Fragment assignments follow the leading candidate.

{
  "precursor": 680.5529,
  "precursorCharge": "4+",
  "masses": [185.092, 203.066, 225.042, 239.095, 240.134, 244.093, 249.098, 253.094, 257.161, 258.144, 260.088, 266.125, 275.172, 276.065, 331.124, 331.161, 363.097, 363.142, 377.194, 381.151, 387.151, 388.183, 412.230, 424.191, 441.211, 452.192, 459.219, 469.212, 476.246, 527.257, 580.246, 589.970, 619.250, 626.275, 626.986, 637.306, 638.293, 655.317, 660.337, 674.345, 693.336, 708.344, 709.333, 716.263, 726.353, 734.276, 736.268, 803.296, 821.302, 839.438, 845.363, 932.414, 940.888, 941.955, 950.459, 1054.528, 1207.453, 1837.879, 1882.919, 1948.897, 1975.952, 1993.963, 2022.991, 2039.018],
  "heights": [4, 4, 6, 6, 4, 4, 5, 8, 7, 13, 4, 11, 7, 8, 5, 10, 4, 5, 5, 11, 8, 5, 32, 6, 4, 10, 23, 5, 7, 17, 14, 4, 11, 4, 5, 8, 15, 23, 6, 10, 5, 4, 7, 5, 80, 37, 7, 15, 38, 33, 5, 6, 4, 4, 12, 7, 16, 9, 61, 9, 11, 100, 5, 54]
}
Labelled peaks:
275.17	y2
412.23	y3
527.26	y4
655.32	y5
726.35	y6
839.44	y7
1054.53	y9
331.16	b3
388.18	b4
459.22	b5
619.25	b6
734.28	b7
821.30	b8
1207.45	b12
940.89	b18++
257.16	y2-H2O
258.14	y2-NH3
637.31	y5-H2O
638.29	y5-NH3
708.34	y6-H2O
709.33	y6-NH3
441.21	b5-H2O
716.26	b7-H2O
803.30	b8-H2O
185.09	int SP
203.07	int SD
244.09	int EN
253.09	int DH
260.09	int SDG
266.13	int HQ
276.07	int C[+57.0215]D
331.12	int ENS
363.10	int C[+57.0215]DS
381.15	int QDH
387.15	int DSPS
452.19	int AQDH
Interpretation: KSDGAC[+57.0215]DSPSSDKENSSQIAQDHQK [secure, 99%]
Elemental formula: C106H171N35O47S
Mass error: +1.4 ppm
Protein match: Tyrosine-protein kinase BAZ1B (BAZ1B, Q9UIG0)
Location: 151-175
Organism: Homo sapiens
Neutral mass: 2718.182 Da
Residues whose order the peaks leave open: K1-D3, P9-D12, K13-S16, S17-Q18, Q24-K25

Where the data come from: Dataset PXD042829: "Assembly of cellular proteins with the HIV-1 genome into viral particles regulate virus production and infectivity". Organism of origin: Homo sapiens. Sample conditions: strain: SupT1; material: whole-cell lysate; dataset: whole-cell proteome. The digest was prepared with trypsin. The instrument used was Q Exactive. Where isotope peaks gave a fragment's charge, it was converted to its singly charged m/z.